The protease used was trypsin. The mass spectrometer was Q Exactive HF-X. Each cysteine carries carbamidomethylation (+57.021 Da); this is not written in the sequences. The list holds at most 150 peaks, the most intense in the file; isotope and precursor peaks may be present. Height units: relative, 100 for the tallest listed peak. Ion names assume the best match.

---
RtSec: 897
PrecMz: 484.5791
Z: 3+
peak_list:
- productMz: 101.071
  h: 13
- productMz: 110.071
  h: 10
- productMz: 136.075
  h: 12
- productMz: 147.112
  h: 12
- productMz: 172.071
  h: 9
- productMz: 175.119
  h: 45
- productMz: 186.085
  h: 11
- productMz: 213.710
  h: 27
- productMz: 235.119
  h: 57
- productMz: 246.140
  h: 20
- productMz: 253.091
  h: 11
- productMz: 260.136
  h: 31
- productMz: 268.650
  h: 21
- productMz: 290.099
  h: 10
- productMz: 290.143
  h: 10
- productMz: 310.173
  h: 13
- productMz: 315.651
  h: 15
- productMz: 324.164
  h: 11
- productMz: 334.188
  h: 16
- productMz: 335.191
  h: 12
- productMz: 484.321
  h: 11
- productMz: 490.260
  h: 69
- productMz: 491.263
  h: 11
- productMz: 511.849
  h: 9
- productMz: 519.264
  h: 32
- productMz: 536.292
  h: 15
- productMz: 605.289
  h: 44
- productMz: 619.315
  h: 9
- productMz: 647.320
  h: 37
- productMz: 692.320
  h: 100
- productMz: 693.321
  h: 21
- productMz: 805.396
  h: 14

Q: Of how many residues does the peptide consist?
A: 13 amino acid residues.

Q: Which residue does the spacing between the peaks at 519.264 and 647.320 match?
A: The two peaks differ by 128.056; this matches glutamine (Q), residue mass 128.059.

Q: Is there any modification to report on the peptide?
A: No modifications to list.

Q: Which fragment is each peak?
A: y(1) 175.119, y(2) 290.143, y(4) 490.260, y(5) 605.289, y(6) 692.320, y(7) 805.396, b(2) 235.119, b(3) 334.188, b(5) 519.264, b(5)++ 260.136, b(6) 647.320, b(6)++ 324.164, b(6)-NH3++ 315.651, internal GQ 186.085, internal SDS 290.099, immonium Q 101.071, immonium H 110.071, y(4) 13C 491.263, y(6) 13C 693.321

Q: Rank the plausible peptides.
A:
* PHVGQQLSDSIDR (confidence 99%)

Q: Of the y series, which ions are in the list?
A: y1, y2, y4, y5, y6 and y7.

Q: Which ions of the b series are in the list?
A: b2, b3, b5 and b6.

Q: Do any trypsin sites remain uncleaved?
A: None present.

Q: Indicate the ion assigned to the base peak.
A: The signal at m/z 692.320 is annotated y(6): the last 6 residues (SDSIDR), charge 1+.